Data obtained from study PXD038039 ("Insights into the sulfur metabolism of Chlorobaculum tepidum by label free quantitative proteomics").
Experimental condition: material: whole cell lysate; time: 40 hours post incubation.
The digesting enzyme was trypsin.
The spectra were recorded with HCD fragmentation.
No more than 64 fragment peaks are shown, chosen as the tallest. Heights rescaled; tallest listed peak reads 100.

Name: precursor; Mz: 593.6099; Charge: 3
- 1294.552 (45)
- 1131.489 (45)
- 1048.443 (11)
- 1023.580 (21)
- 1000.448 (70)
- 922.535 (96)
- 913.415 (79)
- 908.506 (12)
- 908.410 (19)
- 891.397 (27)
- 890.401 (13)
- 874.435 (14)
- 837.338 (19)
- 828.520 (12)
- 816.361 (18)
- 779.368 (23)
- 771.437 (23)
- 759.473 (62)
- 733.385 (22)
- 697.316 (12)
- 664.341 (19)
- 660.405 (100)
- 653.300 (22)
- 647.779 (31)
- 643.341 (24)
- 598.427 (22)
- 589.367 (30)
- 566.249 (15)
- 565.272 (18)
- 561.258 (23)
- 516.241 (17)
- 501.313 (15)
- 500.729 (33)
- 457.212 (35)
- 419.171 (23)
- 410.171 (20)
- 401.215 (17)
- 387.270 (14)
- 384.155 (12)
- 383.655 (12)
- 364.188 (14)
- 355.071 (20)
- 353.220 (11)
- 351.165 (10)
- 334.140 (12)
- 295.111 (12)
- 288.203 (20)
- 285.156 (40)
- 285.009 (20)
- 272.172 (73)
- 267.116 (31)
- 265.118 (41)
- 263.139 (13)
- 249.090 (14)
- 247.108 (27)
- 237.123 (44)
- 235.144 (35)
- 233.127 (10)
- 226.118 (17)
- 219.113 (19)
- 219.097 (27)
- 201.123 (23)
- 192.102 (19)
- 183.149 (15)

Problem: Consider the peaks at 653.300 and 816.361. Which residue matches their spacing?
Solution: The residue matching the gap of 163.061 is tyrosine (Y), residue mass 163.063.

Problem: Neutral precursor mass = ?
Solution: M = (m/z − 1.00728) × 3 = 1777.808 Da.

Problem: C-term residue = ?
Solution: Arginine (R).

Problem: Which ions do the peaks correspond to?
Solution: 913.415 y7, 272.172 y2, 1000.448 y8, 1294.552 y10, 1131.489 y9, 285.156 b3, 457.212 y7 2+, 500.729 y8 2+, 647.779 y10 2+, 779.368 b7, 653.300 y5, 816.361 y6, 516.241 y4, 401.215 y3, 566.249 y9 2+, 364.188 internal TVY, 697.316 y11 2+

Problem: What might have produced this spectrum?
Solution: NGLTVYMSPYHDEPR
Conf.: confident
Looks chimeric with: YTYVASTIIR, charge 2, m/z 593.83; its peaks: 265.118 b2, 288.203 y2, 589.367 y5, 660.405 y6, 759.473 y7, 922.535 y8, 1023.580 y9